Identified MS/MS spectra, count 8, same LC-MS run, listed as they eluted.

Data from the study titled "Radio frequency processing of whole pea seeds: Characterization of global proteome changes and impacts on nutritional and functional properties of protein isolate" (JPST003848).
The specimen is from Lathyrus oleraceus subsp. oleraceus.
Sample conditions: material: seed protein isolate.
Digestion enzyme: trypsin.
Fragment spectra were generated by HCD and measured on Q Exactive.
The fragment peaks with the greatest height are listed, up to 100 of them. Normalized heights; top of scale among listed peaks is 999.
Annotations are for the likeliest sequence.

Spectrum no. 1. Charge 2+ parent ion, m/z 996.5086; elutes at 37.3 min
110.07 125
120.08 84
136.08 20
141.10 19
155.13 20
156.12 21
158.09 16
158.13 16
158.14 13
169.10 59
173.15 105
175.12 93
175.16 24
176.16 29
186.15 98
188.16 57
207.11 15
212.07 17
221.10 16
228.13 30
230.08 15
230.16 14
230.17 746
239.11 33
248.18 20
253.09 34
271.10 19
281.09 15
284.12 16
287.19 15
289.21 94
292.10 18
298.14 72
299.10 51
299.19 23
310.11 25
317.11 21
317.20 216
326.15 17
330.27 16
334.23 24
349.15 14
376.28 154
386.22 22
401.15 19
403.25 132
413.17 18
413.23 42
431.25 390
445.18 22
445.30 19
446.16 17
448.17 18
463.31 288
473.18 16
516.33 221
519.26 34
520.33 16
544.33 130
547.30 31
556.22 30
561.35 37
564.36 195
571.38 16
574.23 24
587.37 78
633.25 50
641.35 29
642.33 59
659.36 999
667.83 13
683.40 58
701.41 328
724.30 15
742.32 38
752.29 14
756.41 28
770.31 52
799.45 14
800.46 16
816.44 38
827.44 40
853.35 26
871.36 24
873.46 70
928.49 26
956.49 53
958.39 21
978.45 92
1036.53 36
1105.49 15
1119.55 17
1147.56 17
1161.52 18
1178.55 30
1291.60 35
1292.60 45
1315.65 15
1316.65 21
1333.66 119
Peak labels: 376.28 = y1 | 463.31 = y2 | 564.36 = y3 | 701.41 = y4 | 816.44 = y5 | 873.46 = y6 | 1036.53 = y7 | 1333.66 = y10 | 317.20 = b1 | 431.25 = b2 | 544.33 = b3 | 659.36 = b4 | 756.41 = b5 | 827.44 = b6 | 956.49 = b7 | 1119.55 = b8 | 1291.60 = b10 | 445.30 = y2-H2O | 683.40 = y4-H2O | 1147.56 = y8-H2O | 1315.65 = y10-H2O | 413.23 = b2-H2O | 641.35 = b4-H2O | 642.33 = b4-NH3 | 289.21 = a1 | 403.25 = a2 | 516.33 = a3 | 799.45 = a6 | 928.49 = a7 | 141.10 = int PA-CO | 169.10 = int PA | 221.10 = int HT-H2O | 228.13 = int NL | 239.11 = int HT | 253.09 = int DH | 284.12 = int DPA | 298.14 = int PAE | 310.11 = int GDH | 326.15 = int HTS | 413.17 = int DPAE | 473.18 = int YGDH | 633.25 = int PAEYGD | 110.07 = immonium H | 136.08 = immonium Y | 230.17 = tag ion | 1292.60 = b10+i | 1316.65 = y10-H2O+i
Matches: {"[TMT6plex]-SNLDPAEYGDHTSK[TMT6plex]": "confident"}
Monoisotopic mass: 1991.0002 Da
Precursor error: +1.2 ppm
Bond coverage: 13 of 13
Stretches of unproven order: none

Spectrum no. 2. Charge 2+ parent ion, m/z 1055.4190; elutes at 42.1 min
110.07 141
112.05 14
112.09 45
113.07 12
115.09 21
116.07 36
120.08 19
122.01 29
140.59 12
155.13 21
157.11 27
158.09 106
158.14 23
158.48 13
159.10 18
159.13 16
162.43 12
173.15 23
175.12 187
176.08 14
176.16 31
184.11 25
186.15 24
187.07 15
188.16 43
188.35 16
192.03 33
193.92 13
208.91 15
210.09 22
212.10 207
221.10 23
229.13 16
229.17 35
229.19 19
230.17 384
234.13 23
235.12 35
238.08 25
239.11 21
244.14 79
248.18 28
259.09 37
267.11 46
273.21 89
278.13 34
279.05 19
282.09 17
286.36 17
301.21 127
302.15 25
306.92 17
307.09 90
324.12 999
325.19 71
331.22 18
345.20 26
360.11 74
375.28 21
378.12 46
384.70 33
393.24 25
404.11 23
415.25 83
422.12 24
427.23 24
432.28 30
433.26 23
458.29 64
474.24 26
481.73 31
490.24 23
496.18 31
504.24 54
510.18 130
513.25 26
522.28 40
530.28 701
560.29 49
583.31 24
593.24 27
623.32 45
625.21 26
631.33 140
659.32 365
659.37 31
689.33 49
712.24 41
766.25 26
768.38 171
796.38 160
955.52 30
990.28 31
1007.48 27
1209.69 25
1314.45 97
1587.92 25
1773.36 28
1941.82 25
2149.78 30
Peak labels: 175.12 = y1 | 324.12 = y2 | 510.18 = y4 | 625.21 = y5 | 712.24 = y6 | 990.28 = y8 | 1314.45 = y11 | 301.21 = b1 | 415.25 = b2 | 530.28 = b3 | 659.32 = b4 | 796.38 = b5 | 1007.48 = b7 | 157.11 = y1-H2O | 158.09 = y1-NH3 | 307.09 = y2-NH3 | 422.12 = y3-NH3 | 513.25 = b3-NH3 | 273.21 = a1 | 631.33 = a4 | 768.38 = a5 | 184.11 = int PN-CO | 187.07 = int DA | 212.10 = int PN | 235.12 = int HP | 239.11 = int EH-CO | 267.11 = int EH | 279.05 = int C[+45.9877]E | 325.19 = int PNL | 496.18 = int NDEH | 110.07 = immonium H | 112.09 = immonium R-NH3 | 230.17 = tag ion
Matches: {"[+229.1629]-ANDEHPNLC[+45.9877]ESDADC[+45.9877]R": "probable"}

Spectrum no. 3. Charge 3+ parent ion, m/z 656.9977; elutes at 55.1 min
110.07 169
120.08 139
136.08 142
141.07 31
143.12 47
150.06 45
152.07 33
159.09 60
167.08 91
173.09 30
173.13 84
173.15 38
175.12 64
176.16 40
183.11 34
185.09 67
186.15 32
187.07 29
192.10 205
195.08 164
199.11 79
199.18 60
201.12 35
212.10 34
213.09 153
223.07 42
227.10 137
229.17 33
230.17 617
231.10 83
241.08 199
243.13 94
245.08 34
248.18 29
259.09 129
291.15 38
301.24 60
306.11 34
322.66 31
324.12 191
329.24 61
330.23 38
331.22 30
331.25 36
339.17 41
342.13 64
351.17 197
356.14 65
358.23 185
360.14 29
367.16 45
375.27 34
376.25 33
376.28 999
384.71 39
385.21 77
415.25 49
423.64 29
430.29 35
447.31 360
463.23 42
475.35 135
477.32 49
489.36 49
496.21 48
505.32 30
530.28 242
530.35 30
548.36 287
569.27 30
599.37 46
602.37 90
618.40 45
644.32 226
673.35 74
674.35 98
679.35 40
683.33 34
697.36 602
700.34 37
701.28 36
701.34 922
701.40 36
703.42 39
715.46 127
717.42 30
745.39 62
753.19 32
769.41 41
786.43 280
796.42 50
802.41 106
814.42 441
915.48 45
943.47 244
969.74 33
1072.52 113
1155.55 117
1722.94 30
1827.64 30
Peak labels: 376.28 = y1 | 447.31 = y2 | 548.36 = y3 | 697.36 = y4 | 796.42 = y5 | 1155.55 = y8 | 358.23 = b1 | 415.25 = b2 | 530.28 = b3 | 644.32 = b4 | 701.34 = b5 | 814.42 = b6 | 943.47 = b7 | 1072.52 = b8 | 430.29 = y2-NH3 | 530.35 = y3-H2O | 679.35 = y4-H2O | 569.27 = y8-H2O^2 | 683.33 = b5-H2O | 330.23 = a1 | 673.35 = a5 | 786.43 = a6 | 915.48 = a7 | 173.09 = int TA | 173.13 = int TV-CO | 183.11 = int TV-H2O | 201.12 = int TV | 213.09 = int ET-H2O | 231.10 = int ET | 241.08 = int EE-H2O | 243.13 = int LE | 259.09 = int EE | 342.13 = int EET-H2O | 360.14 = int EET | 230.17 = tag ion
Matches: {"[+229.1629]-QGDNGLEETVC[+45.9877]TAK[+229.1629]": "probable"}

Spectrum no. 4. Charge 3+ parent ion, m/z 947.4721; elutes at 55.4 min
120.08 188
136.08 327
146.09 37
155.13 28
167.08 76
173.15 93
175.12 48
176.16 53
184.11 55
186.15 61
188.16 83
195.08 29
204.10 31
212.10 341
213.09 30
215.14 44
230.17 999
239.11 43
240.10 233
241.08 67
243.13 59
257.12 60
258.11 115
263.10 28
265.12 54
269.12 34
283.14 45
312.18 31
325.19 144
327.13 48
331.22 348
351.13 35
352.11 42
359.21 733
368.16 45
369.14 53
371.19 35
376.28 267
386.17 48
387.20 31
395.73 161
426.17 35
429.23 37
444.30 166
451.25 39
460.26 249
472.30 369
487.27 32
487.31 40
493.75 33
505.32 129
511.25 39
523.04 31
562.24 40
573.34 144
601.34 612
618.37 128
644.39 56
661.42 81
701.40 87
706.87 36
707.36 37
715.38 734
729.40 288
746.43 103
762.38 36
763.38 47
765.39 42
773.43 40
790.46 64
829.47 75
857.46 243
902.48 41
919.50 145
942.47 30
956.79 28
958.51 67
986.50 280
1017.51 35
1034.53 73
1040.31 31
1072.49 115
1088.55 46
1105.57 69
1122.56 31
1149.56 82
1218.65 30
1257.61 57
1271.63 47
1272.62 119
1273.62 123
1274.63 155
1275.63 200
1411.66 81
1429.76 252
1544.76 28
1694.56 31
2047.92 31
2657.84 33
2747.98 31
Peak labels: 376.28 = y1 | 505.32 = y2 | 661.42 = y3 | 331.22 = y3^2 | 790.46 = y4 | 395.73 = y4^2 | 919.50 = y5 | 460.26 = y5^2 | 1034.53 = y6 | 1105.57 = y7 | 1218.65 = y8 | 1429.76 = y10 | 715.38 = y10^2 | 1544.76 = y11 | 359.21 = b1 | 472.30 = b2 | 601.34 = b3 | 729.40 = b4 | 857.46 = b5 | 986.50 = b6 | 1149.56 = b7 | 1411.66 = b9 | 487.31 = y2-H2O | 644.39 = y3-NH3 | 773.43 = y4-NH3 | 902.48 = y5-NH3 | 451.25 = y5-H2O^2 | 1017.51 = y6-NH3 | 1088.55 = y7-NH3 | 706.87 = y10-NH3^2 | 444.30 = a2 | 573.34 = a3 | 701.40 = a4 | 829.47 = a5 | 958.51 = a6 | 184.11 = int PN-CO | 212.10 = int PN | 213.09 = int DP | 215.14 = int LE-CO | 240.10 = int EQ-H2O | 243.13 = int LE | 257.12 = int QQ | 258.11 = int EQ | 263.10 = int FD | 325.19 = int PNL | 327.13 = int DPN | 368.16 = int EQQ-H2O | 371.19 = int LEQ | 386.17 = int EQQ | 426.17 = int YFD | 511.25 = int PNLAD | 120.08 = immonium F | 136.08 = immonium Y | 230.17 = tag ion | 707.36 = y10-NH3^2+i
Matches: {"[TMT6plex]-ELEQQEYFDPNLADEEREK[TMT6plex]": "confident"}
Monoisotopic mass: 2839.3918 Da
Precursor error: +0.9 ppm
Bond coverage: 17 of 18
Stretches of unproven order: P10-N11

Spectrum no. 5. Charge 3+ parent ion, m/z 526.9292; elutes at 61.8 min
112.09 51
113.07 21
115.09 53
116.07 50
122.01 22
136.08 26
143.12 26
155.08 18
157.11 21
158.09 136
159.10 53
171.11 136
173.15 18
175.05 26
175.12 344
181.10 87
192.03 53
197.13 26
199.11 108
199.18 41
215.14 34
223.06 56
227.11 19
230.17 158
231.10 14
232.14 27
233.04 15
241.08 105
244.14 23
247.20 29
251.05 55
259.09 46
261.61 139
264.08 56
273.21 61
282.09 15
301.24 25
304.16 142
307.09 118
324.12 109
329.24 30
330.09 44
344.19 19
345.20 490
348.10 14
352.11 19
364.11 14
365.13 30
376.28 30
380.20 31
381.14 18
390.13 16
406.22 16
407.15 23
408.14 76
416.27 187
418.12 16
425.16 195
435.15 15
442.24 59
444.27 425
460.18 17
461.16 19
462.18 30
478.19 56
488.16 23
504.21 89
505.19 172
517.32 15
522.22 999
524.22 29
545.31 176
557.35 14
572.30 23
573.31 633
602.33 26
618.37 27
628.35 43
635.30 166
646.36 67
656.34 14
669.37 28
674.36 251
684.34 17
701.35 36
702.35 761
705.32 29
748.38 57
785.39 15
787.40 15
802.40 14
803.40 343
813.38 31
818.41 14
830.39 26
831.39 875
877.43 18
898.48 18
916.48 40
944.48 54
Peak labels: 175.12 = y1 | 324.12 = y2 | 425.16 = y3 | 522.22 = y4 | 261.61 = y4^2 | 635.30 = y5 | 748.38 = y6 | 877.43 = y7 | 345.20 = b1 | 444.27 = b2 | 573.31 = b3 | 702.35 = b4 | 831.39 = b5 | 944.48 = b6 | 157.11 = y1-H2O | 158.09 = y1-NH3 | 307.09 = y2-NH3 | 407.15 = y3-H2O | 408.14 = y3-NH3 | 504.21 = y4-H2O | 505.19 = y4-NH3 | 684.34 = b4-H2O | 813.38 = b5-H2O | 416.27 = a2 | 545.31 = a3 | 674.36 = a4 | 803.40 = a5 | 916.48 = a6 | 171.11 = int PT-CO | 181.10 = int PT-H2O | 199.11 = int PT | 223.06 = int TC[+45.9877]-CO | 231.10 = int EE-CO | 233.04 = int TC[+45.9877]-H2O | 241.08 = int EE-H2O | 251.05 = int TC[+45.9877] | 259.09 = int EE | 330.09 = int PTC[+45.9877]-H2O | 348.10 = int PTC[+45.9877] | 112.09 = immonium R-NH3 | 230.17 = tag ion
Matches: {"[+229.1629]-DVEEEIIPTC[+45.9877]R": "probable"}

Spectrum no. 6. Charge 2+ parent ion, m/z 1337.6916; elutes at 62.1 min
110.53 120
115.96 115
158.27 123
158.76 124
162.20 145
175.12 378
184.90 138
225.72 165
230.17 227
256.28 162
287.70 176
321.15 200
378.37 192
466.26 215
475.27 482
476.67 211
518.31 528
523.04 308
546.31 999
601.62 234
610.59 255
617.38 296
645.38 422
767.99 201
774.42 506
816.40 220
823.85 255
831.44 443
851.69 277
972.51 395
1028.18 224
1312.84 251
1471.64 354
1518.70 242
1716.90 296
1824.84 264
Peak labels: 175.12 = y1 | 972.51 = y9 | 475.27 = b3 | 546.31 = b4 | 645.38 = b5 | 774.42 = b6 | 831.44 = b7 | 518.31 = a4 | 617.38 = a5 | 230.17 = tag ion
Matches: {"[TMT6plex]-GTSAVEGVVTLTQDDEGPTTVNVR": "probable"}
Monoisotopic mass: 2673.3660 Da
Precursor error: +1.0 ppm
Bond coverage: 7 of 23
Stretches of unproven order: G1-S3, V8-D15, E16-V23

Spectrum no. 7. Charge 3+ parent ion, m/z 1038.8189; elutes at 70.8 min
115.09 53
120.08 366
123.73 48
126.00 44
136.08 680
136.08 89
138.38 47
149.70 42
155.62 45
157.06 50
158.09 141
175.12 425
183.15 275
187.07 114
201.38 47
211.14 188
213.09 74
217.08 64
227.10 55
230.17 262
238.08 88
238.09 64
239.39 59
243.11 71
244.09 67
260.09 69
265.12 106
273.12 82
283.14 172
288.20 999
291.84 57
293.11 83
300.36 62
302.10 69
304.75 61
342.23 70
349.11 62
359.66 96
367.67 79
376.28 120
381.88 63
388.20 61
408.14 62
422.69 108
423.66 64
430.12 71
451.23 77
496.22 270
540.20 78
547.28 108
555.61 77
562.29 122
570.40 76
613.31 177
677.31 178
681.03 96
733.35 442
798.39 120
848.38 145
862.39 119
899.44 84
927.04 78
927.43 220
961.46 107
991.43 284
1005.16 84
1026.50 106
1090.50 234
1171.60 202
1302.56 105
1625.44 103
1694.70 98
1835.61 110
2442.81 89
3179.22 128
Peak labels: 175.12 = y1 | 288.20 = y2 | 547.28 = y5 | 733.35 = y7 | 848.38 = y8 | 961.46 = y9 | 1171.60 = y11 | 562.29 = b3 | 677.31 = b4 | 862.39 = b6 | 991.43 = b7 | 1090.50 = b8 | 158.09 = y1-NH3 | 613.31 = b4-CH4SO | 798.39 = b6-CH4SO | 927.43 = b7-CH4SO | 1026.50 = b8-CH4SO | 183.15 = int PI-CO | 187.07 = int GE | 211.14 = int PI | 217.08 = int ES | 227.10 = int EP | 244.09 = int QD | 260.09 = int SGD | 265.12 = int YE-CO | 293.11 = int YE | 302.10 = int EDG | 408.14 = int YED | 120.08 = immonium F | 136.08 = immonium Y | 230.17 = tag ion
Matches: {"[TMT6plex]-GM[Oxidation]QDGQEVLFYEDGEPIIDGESGDLR": "probable"}
Monoisotopic mass: 3113.4338 Da
Precursor error: +0.3 ppm
Bond coverage: 12 of 25
Stretches of unproven order: G1-Q3, G5-Q6, L9-E15, P16-I17, G20-E21, S22-D24

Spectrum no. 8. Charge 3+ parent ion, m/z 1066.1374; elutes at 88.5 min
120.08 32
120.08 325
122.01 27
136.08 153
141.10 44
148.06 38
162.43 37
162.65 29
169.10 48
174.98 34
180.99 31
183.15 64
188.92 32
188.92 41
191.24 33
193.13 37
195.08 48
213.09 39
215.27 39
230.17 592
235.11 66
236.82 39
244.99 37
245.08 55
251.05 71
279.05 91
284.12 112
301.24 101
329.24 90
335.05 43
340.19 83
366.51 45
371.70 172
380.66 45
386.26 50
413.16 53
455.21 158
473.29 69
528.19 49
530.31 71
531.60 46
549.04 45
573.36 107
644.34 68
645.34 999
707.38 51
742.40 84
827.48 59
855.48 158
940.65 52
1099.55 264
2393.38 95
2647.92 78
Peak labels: 148.06 = y1 | 329.24 = b1 | 386.26 = b2 | 473.29 = b3 | 530.31 = b4 | 645.34 = b5 | 742.40 = b6 | 855.48 = b7 | 1099.55 = b9 | 301.24 = a1 | 827.48 = a7 | 141.10 = int PA-CO | 169.10 = int PA | 213.09 = int DP | 245.08 = int ED | 251.05 = int C[+45.9877]E-CO | 279.05 = int C[+45.9877]E | 284.12 = int PAD | 340.19 = int PLE | 413.16 = int PADE | 455.21 = int DPLE | 120.08 = immonium F | 136.08 = immonium Y | 230.17 = tag ion
Matches: {"[+229.1629]-VGSGDPLEDFC[+45.9877]ETNPADEEC[+45.9877]K[+229.1629]VYE": "probable"}